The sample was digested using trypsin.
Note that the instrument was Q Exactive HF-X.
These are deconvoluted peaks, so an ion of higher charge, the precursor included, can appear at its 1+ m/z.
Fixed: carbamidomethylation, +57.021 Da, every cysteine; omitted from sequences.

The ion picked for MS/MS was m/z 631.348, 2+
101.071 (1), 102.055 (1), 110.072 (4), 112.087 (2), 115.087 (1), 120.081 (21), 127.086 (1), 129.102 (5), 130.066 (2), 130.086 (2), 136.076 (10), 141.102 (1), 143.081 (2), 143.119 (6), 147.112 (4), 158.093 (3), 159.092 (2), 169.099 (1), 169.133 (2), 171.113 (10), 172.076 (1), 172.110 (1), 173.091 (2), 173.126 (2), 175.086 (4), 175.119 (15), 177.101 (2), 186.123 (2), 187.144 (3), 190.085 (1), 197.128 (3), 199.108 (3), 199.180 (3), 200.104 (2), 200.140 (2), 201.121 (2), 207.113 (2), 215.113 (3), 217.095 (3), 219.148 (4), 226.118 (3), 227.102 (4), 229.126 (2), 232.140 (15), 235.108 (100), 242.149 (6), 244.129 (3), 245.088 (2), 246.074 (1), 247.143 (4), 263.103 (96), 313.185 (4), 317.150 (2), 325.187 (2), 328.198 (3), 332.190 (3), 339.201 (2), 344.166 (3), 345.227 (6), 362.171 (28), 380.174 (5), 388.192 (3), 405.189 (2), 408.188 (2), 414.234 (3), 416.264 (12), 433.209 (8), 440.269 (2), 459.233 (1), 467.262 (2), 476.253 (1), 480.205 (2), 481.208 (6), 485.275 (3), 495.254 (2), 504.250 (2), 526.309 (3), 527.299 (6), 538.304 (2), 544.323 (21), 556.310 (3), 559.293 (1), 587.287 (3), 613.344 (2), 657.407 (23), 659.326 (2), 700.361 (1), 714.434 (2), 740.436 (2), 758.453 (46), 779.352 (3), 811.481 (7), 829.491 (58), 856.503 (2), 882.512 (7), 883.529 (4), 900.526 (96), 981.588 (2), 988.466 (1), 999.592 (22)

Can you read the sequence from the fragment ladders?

The precursor's neutral mass is 1260.681 Da, given m/z 631.348 and charge 2+.

y-ion series, C-terminus onward, starting at 19.018 (water plus a proton):
y1 175.119: +156.101 = R
y2 232.140: +57.021 = G
y3 345.227: +113.087 = L/I
y4 416.264: +71.037 = A
y5 544.323: +128.059 = Q
y6 657.407: +113.084 = L/I
y7 758.453: +101.046 = T
y8 829.491: +71.038 = A
y9 900.526: +71.035 = A
y10 999.592: +99.066 = V
Beyond the last y ion, up to the whole peptide (MH+): 262.10 = a gap, perhaps D + F, or M + M

b ladder as read from the N-terminus, with a proton (1.007) as the base:
b2 263.103: +262.096 = a gap, perhaps D + F, or M + M
b3 362.171: +99.068 = V
b4 433.209: +71.038 = A
b5 504.250: +71.041 = A

Combined: [262.096 Da]VAATLQALGR. These steps give only the mass of each gap. Mass does not tell L from I, so L stands for either.

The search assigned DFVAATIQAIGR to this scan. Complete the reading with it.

262.096: DF, 262.095 by calculation
Calculated mass 1260.683 Da; observed 1260.681 Da.

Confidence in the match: 0.99
Identified fragments:
175.119  y(1)
232.140  y(2)
345.227  y(3)
416.264  y(4)
544.323  y(5)
657.407  y(6)
758.453  y(7)
829.491  y(8)
900.526  y(9)
999.592  y(10)
263.103  b(2)
362.171  b(3)
433.209  b(4)
504.250  b(5)
158.093  y(1)-NH3
215.113  y(2)-NH3
328.198  y(3)-NH3
527.299  y(5)-NH3
740.436  y(7)-H2O
811.481  y(8)-H2O
882.512  y(9)-H2O
981.588  y(10)-H2O
245.088  b(2)-H2O
344.166  b(3)-H2O
587.287  b(6)-H2O
700.361  b(7)-H2O
235.108  a(2)
476.253  a(5)
115.087  internal AA-CO
143.081  internal AA
143.119  internal VA-CO
171.113  internal VA
172.110  internal QA-CO
173.091  internal AT
200.104  internal QA
219.148  internal FV-CO
226.118  internal AAT-H2O
242.149  internal IQ
244.129  internal AAT
247.143  internal FV
414.234  internal ATIQ
101.071  imm Q
112.087  imm R-NH3
120.081  imm F